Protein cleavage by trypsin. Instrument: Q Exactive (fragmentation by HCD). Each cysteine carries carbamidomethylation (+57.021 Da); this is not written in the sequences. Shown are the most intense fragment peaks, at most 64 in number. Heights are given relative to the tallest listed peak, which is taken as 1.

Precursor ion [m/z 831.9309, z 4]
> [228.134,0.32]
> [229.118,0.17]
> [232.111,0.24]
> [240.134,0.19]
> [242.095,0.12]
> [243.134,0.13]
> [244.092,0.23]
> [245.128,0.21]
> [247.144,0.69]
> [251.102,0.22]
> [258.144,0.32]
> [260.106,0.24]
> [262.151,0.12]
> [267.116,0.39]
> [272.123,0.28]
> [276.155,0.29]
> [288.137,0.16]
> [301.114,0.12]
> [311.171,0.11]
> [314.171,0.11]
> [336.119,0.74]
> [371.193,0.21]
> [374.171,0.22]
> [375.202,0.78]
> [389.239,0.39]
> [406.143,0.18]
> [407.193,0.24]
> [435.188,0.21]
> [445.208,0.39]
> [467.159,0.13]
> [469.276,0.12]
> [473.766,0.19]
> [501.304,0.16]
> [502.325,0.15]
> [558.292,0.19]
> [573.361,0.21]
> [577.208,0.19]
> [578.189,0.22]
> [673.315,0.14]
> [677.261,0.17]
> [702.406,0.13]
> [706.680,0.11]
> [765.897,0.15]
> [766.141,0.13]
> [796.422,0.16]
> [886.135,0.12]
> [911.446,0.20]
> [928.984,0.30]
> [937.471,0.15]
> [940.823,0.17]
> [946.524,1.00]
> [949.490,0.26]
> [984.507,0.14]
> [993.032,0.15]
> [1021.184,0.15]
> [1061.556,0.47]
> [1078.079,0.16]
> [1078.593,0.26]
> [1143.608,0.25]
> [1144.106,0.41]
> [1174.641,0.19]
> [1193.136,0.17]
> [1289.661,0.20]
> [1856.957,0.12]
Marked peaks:
m/z 276.155: y2
m/z 389.239: y3
m/z 502.325: y4
m/z 573.361: y5
m/z 702.406: y6
m/z 946.524: y8
m/z 473.766: y8^2
m/z 1061.556: y9
m/z 1174.641: y10
m/z 1289.661: y11
m/z 1856.957: y16
m/z 928.984: y16^2
m/z 993.032: y17^2
m/z 1078.079: y19^2
m/z 1143.608: y20^2
m/z 1193.136: y21^2
m/z 886.135: y24^3
m/z 247.144: b2
m/z 375.202: b3
m/z 258.144: y2-18
m/z 228.134: internal VQ
m/z 229.118: internal DI
m/z 232.111: internal QM-28
m/z 243.134: internal IE
m/z 245.128: internal PF
m/z 260.106: internal QM
m/z 272.123: internal GDV
m/z 288.137: internal VMG
m/z 311.171: internal PVN
m/z 314.171: internal DVV
m/z 336.119: internal YGD
m/z 371.193: internal GDVV
m/z 374.171: internal PFE
m/z 435.188: internal YGDV
m/z 445.208: internal DVVM
m/z 467.159: internal MYGD
m/z 558.292: internal PFEAI
m/z 1144.106: y20^2 isotope
Proposed peptide: FVQMYGDVVMGLKPVNKEDIDPFEAIIEK, probability 0.99
Modifications: none | Molecular formula: C152H238N34O45S2 | Theoretical neutral mass: 3323.6822 Da | Matched intensity: 70% | Bond coverage: 17 of 28 | Precursor neutral mass: 3323.694 Da